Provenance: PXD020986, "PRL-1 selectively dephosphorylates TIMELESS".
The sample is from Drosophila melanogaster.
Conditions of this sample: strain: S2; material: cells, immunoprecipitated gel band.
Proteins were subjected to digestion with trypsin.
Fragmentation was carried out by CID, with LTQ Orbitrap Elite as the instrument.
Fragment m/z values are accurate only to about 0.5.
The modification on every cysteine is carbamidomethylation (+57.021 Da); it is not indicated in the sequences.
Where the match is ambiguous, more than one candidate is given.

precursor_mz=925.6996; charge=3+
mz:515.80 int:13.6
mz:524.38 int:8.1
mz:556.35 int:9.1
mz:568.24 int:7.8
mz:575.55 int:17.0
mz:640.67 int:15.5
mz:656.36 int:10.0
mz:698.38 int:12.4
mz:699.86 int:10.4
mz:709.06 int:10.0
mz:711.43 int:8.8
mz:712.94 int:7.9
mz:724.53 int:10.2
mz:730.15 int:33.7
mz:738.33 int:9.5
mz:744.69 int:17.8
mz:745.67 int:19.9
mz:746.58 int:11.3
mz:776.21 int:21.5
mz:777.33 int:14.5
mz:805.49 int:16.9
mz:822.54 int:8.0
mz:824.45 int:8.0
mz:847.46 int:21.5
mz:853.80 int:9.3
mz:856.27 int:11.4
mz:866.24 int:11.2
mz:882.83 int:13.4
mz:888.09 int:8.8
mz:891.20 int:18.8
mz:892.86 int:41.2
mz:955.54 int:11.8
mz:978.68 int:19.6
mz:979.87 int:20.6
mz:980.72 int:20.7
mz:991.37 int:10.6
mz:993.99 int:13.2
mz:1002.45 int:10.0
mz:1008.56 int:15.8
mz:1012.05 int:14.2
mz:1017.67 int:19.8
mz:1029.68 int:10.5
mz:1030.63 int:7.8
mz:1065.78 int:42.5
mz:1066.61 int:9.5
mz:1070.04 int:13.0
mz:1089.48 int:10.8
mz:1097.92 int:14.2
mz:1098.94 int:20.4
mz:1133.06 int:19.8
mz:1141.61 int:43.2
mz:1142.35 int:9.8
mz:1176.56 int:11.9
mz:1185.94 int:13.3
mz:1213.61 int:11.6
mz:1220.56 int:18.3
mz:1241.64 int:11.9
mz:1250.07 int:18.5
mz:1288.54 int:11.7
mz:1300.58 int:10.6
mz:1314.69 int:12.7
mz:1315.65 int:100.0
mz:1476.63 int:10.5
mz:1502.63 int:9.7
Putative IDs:
* YTDSN[Deamidated]GNSDDM[Oxidation]DGSSFSSFYSSFIK: speculative, 20%
* YTDSNGN[Deamidated]SDDM[Oxidation]DGSSFSSFYSSFIK: speculative, 10%
Observed mass: 2774.077 Da
Annotated peaks under the best match: b21^2 = 1141.61 | y9 = 1065.78 | b14-18^2 = 730.15 | y8 = 978.68 | y6 = 744.69 | y20^2 or b20^2 = 1097.92 | y18^2 = 1012.05 | b9 = 955.54 | b16^2 = 856.27 | b14 = 1476.63 | y9+i = 1066.61 | y15^2 = 853.80 | b8-18 = 822.54